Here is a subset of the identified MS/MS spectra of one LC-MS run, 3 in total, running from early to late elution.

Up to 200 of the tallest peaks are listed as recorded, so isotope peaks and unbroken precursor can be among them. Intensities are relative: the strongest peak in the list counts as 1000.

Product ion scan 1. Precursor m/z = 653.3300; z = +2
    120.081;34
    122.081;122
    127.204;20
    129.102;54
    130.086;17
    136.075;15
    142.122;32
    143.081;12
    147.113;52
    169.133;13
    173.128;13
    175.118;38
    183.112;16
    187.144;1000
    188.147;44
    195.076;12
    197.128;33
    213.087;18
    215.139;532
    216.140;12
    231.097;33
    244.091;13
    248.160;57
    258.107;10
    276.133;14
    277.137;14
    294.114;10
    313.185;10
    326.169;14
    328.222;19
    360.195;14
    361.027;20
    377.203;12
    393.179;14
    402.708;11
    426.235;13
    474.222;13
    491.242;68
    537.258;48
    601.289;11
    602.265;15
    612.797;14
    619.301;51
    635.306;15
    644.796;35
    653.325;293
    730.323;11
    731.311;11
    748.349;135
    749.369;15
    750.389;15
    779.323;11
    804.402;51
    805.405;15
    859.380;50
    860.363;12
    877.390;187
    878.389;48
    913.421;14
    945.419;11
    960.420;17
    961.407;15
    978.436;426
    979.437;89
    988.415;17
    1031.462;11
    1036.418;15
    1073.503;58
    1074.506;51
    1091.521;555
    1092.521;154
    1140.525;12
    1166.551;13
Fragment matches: y1 = 147.113 | y2 = 248.160 | y3 = 377.203 | y4 = 491.242 | y5 = 619.301 | y6 = 748.349 | y7 = 877.390 | y8 = 978.436 | y9 = 1091.521 | b2 = 215.139 | b3 = 328.222 | y1-H2O = 129.102 | y1-NH3 = 130.086 | y4-NH3 = 474.222 | y5-H2O = 601.289 | y7-H2O = 859.380 | y7-NH3 = 860.363 | y8-H2O = 960.420 | y8-NH3 = 961.407 | y9-H2O = 1073.503 | y9-H2O^2 = 537.258 | b2-H2O = 197.128 | a2 = 187.144 | prec^2 = 653.325 | internal TE-H2O = 213.087 | internal TE = 231.097 | internal NE = 244.091 | internal EQ = 258.107 | a2+i = 188.147 | b2+i = 216.140 | y7+i = 878.389 | y8+i = 979.437 | y9-H2O+i = 1074.506 | y9+i = 1092.521
Plausible peptides:
1. TILTEEQNETK	0.99
Calculated mass: 1304.6460 Da
Matched intensity: 85%
Bond coverage: 9 of 10
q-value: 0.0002
Measured neutral mass: 1304.645 Da

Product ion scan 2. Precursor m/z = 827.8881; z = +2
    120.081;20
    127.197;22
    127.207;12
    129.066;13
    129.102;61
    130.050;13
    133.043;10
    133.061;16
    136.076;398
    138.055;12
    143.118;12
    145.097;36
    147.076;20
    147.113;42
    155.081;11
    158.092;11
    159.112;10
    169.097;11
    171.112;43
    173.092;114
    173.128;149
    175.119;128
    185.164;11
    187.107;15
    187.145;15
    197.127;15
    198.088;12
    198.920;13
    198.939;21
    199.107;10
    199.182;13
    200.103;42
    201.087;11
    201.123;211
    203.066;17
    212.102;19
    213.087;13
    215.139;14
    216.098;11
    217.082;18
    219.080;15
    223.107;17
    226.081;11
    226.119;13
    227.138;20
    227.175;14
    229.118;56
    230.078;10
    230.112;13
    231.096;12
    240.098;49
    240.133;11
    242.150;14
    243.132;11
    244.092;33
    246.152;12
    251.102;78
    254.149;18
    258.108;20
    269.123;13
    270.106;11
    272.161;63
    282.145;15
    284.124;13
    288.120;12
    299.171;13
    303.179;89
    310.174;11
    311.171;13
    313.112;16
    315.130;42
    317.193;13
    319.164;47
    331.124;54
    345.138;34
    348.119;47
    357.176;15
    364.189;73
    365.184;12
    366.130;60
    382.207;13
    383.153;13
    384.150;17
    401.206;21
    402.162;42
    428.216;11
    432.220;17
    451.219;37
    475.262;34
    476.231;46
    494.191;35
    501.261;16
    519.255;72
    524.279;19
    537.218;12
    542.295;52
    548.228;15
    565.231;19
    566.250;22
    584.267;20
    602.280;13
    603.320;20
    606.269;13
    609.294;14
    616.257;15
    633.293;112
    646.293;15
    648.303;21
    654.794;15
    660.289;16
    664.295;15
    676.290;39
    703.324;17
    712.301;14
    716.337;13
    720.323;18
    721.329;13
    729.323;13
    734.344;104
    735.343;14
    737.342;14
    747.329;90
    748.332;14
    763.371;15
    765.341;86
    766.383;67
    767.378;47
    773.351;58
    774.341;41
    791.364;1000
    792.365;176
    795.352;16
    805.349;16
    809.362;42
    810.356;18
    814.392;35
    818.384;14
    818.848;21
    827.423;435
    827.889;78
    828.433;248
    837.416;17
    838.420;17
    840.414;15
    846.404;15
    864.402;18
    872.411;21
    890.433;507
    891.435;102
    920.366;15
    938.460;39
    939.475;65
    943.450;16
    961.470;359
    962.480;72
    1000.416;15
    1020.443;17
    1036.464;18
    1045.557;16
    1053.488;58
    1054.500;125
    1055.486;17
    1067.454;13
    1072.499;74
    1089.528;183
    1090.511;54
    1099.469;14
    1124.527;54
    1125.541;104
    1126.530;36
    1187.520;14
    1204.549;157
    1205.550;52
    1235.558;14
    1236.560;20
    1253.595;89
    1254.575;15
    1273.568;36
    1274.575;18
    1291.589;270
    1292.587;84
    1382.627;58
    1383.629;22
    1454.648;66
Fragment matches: y1 = 175.119 | y3 = 303.179 | y4 = 432.220 | y5 = 519.255 | y6 = 633.293 | y7 = 734.344 | y8 = 791.364 | y9 = 890.433 | y10 = 961.470 | y11 = 1089.528 | y12 = 1204.549 | y13 = 1291.589 | y13^2 = 646.293 | y14 = 1454.648 | b2 = 201.123 | b3 = 364.189 | b4 = 451.219 | b5 = 566.250 | b7 = 765.341 | b8 = 864.402 | y1-NH3 = 158.092 | y7-H2O = 716.337 | y8-H2O = 773.351 | y8-NH3 = 774.341 | y10-H2O = 943.450 | y11-NH3 = 1072.499 | y12-NH3 = 1187.520 | y13-H2O = 1273.568 | b6-H2O = 676.290 | b7-H2O = 747.329 | b8-H2O = 846.404 | a2 = 173.128 | a7 = 737.342 | prec^2 = 827.889 | internal GA = 129.066 | internal AV-CO = 143.118 | internal AV = 171.112 | internal TN-H2O = 198.088 | internal QA = 200.103 | internal SD = 203.066 | internal TN = 216.098 | internal SE = 217.082 | internal YS-CO = 223.107 | internal EGA-H2O = 240.098 | internal DQ = 244.092 | internal YS = 251.102 | internal EGA = 258.108 | internal QAV = 299.171 | internal SDQ-H2O = 313.112 | internal DQA = 315.130 | internal SDQ = 331.124 | internal SEGA = 345.138 | internal YSD-H2O = 348.119 | internal YSD = 366.130 | internal SDQA = 402.162 | internal YSDQ = 494.191 | imm Y = 136.076 | y7+i = 735.343 | b7-H2O+i = 748.332 | y8+i = 792.365 | y9+i = 891.435 | y10+i = 962.480 | y12+i = 1205.550 | y13-H2O+i = 1274.575 | y13+i = 1292.587
Plausible peptides:
1. SLYSDQAVGTNSEGAR	0.99
Calculated mass: 1653.7594 Da
Matched intensity: 62%
Bond coverage: 13 of 15
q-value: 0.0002
Measured neutral mass: 1653.762 Da

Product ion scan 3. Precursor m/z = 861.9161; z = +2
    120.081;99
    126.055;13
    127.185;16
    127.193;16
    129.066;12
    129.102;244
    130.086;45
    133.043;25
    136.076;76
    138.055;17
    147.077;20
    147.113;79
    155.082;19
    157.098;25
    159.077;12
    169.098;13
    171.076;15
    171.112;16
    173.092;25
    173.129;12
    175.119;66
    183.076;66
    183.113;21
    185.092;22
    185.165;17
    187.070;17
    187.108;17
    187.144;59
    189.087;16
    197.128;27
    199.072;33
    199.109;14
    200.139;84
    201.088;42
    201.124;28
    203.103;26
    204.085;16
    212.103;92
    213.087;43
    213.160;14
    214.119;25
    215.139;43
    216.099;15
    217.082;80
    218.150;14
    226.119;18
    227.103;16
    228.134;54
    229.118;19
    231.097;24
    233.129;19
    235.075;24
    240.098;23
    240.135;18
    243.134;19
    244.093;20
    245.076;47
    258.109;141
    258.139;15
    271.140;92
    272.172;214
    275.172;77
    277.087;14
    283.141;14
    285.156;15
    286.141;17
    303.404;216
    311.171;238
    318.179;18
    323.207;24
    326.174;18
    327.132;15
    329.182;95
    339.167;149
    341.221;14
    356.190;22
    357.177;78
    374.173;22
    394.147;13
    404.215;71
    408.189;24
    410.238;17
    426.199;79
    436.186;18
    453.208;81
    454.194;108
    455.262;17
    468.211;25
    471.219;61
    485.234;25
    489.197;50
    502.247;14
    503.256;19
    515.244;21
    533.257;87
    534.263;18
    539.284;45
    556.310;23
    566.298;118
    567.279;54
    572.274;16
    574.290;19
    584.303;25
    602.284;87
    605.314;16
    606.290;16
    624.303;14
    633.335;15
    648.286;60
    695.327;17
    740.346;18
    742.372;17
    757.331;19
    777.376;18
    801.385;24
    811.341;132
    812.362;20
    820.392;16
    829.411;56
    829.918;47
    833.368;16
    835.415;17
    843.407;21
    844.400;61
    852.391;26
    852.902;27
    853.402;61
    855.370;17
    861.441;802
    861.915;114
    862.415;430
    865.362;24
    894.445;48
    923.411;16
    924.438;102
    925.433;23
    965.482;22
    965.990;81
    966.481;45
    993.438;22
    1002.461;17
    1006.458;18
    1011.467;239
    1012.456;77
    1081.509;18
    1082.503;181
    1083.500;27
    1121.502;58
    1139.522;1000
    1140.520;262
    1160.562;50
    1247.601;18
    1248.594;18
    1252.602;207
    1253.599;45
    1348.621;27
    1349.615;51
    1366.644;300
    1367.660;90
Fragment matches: y1 = 147.113 | y2 = 218.150 | y3 = 275.172 | y4 = 404.215 | y5 = 533.257 | y6 = 648.286 | y7 = 811.341 | y8 = 924.438 | y9 = 1011.467 | y10 = 1082.503 | y11 = 1139.522 | y12 = 1252.602 | y13 = 1366.644 | b2 = 201.088 | b3 = 258.109 | b4 = 357.177 | b5 = 471.219 | b6 = 584.303 | y1-H2O = 129.102 | y1-NH3 = 130.086 | y2-H2O = 200.139 | y2-NH3 = 201.124 | y5-H2O = 515.244 | y9-H2O = 993.438 | y11-H2O = 1121.502 | y13-H2O = 1348.621 | y13-NH3 = 1349.615 | b2-H2O = 183.076 | b3-H2O = 240.098 | b4-H2O = 339.167 | b5-H2O = 453.208 | b5-NH3 = 454.194 | b6-H2O = 566.298 | b6-NH3 = 567.279 | b7-NH3 = 624.303 | b8-NH3 = 695.327 | a2 = 173.092 | a4 = 329.182 | a6 = 556.310 | prec-NH3^2 = 853.402 | prec^2 = 861.915 | internal AG = 129.066 | internal GV = 157.098 | internal AS = 159.077 | internal IG = 171.112 | internal EG = 187.070 | internal VN = 214.119 | internal GAS = 216.099 | internal DE-CO = 217.082 | internal NI = 228.134 | internal DE = 245.076 | internal GVN = 271.140 | internal NIG = 285.156 | imm Y = 136.076 | y5+i = 534.263 | y8+i = 925.433 | y10+i = 1083.500 | y11+i = 1140.520 | y12+i = 1253.599
Plausible peptides:
1. EAGVNIGASLYDEEGAK	0.99
Calculated mass: 1721.8108 Da
Matched intensity: 54%
Bond coverage: 15 of 16
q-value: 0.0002
Measured neutral mass: 1721.818 Da

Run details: For digestion, trypsin was used. Fragmentation was carried out by HCD.